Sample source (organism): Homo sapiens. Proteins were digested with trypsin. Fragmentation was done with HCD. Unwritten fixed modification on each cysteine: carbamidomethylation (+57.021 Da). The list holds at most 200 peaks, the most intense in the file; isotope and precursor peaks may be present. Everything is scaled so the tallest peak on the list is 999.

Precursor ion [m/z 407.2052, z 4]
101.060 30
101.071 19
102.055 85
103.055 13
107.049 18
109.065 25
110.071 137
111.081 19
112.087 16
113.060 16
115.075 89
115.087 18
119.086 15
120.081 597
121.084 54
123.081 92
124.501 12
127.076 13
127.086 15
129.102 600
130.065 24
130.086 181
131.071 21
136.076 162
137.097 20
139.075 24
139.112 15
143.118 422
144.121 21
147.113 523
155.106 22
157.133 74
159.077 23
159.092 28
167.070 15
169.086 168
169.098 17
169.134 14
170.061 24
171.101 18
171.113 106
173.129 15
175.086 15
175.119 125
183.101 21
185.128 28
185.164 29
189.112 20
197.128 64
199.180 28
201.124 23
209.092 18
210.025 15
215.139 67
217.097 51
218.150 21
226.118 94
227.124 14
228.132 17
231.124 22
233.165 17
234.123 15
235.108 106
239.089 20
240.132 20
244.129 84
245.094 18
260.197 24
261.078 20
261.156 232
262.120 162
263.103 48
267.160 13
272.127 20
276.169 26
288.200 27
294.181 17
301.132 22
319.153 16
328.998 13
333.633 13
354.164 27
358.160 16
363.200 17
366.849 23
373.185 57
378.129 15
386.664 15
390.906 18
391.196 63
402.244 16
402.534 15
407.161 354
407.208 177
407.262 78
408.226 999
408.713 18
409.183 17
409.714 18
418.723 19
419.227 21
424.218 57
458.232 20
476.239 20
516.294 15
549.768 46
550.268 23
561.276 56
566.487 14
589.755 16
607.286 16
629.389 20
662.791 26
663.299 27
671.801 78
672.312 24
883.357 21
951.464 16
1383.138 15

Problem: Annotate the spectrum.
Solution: 147.113 -> y1 | 261.156 -> y2 | 424.218 -> y3 | 561.276 -> y4 | 418.723 -> y6²⁺ | 951.464 -> y7 | 476.239 -> y7²⁺ | 549.768 -> y8²⁺ | 366.849 -> y8³⁺ | 607.286 -> y9²⁺ | 671.801 -> y10²⁺ | 171.113 -> b2 | 129.102 -> y1-H2O | 130.086 -> y1-NH3 | 244.129 -> y2-NH3 | 662.791 -> y10-H2O²⁺ | 663.299 -> y10-NH3²⁺ | 143.118 -> a2 | 235.108 -> internal DF-CO | 263.103 -> internal DF | 276.169 -> internal FK | 358.160 -> internal LED | 378.129 -> internal DFD | 391.196 -> internal DFK | 102.055 -> imm E | 110.071 -> imm H | 120.081 -> imm F | 136.076 -> imm Y | 121.084 -> imm F isotope | 144.121 -> a2 isotope | 550.268 -> y8²⁺ isotope

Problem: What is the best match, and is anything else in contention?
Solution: {"LGLEDFDFKHYNK": "99%"}

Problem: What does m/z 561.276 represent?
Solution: m/z 561.276 corresponds to y4, i.e. the last 4 residues (HYNK), charge 1+.